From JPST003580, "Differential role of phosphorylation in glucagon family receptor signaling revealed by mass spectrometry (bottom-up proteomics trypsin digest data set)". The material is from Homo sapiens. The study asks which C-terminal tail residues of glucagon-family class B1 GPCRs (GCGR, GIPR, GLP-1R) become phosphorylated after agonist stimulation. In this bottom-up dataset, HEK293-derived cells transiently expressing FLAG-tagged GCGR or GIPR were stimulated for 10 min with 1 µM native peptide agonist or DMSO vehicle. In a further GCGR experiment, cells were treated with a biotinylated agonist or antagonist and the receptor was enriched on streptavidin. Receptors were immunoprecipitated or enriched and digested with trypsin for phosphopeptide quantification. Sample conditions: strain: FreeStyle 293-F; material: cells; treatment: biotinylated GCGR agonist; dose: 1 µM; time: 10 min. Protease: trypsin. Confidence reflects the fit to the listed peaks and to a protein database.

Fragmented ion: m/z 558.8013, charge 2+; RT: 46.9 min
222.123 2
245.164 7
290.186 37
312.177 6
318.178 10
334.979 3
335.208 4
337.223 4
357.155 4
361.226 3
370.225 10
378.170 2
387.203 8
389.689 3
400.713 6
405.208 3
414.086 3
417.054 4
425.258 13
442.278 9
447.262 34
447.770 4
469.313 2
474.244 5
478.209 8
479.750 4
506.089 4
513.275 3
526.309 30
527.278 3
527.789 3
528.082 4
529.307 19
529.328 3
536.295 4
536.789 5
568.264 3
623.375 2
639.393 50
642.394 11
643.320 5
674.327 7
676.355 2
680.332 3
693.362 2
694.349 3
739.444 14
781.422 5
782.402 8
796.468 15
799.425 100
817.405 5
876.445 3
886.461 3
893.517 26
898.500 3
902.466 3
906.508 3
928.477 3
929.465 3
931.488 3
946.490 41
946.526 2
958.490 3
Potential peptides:
1. (cam)-LFC(cam)LTLHR [favoured]
What each peak is: 290.186 a2; 312.177 y2; 318.178 b2; 425.258 y3; 478.209 b3; 526.309 y4; 639.393 y5; 674.327 b5-H2O; 781.422 y6-H2O; 782.402 y6-NH3; 799.425 y6; 928.477 y7-H2O; 929.465 y7-NH3; 946.490 y7